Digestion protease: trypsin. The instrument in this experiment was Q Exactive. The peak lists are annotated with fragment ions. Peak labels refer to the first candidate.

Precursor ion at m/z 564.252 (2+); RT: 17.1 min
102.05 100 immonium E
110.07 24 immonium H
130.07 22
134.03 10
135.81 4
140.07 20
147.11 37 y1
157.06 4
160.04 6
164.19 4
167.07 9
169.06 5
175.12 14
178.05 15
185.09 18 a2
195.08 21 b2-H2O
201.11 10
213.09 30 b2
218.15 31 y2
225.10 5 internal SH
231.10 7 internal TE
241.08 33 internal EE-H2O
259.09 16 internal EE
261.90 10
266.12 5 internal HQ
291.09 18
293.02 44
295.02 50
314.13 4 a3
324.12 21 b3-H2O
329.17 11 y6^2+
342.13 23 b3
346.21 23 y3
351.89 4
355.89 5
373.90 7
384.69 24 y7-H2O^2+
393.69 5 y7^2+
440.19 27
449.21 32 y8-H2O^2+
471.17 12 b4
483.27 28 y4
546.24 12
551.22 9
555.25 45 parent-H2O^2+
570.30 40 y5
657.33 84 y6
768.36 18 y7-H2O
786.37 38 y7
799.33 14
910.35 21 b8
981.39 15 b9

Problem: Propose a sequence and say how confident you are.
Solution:
1. [Gln->pyro-Glu]-QTEESSHQAK (almost certain)